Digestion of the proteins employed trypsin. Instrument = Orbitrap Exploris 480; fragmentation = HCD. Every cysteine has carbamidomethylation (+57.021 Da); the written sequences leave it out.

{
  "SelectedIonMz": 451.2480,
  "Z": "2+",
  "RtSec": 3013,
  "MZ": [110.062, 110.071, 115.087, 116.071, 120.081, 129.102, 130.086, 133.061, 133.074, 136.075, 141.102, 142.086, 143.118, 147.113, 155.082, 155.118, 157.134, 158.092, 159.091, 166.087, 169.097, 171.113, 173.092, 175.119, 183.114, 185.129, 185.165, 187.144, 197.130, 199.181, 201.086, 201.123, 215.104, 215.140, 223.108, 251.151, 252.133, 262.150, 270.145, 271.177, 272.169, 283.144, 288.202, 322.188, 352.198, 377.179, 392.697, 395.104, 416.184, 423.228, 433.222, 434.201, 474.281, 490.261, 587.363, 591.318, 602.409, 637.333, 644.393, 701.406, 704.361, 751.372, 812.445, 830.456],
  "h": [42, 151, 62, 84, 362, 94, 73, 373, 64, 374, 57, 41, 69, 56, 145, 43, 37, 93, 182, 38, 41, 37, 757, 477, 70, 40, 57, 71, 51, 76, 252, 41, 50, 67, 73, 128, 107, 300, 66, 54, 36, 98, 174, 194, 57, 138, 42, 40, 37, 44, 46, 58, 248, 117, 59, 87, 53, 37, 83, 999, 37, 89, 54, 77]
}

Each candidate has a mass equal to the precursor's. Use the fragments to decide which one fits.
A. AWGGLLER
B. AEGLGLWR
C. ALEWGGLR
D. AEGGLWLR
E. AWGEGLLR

D: AEGGLWLR.

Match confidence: confident
Identified fragments: 143.118 = GL-CO internal, 158.092 = y1-NH3, 159.091 = immonium W, 171.113 = GL internal, 173.092 = a2, 175.119 = y1, 201.086 = b2, 271.177 = y2-NH3, 288.202 = y2, 474.281 = y3, 587.363 = y4, 644.393 = y5, 701.406 = y6, 812.445 = y7-H2O, 830.456 = y7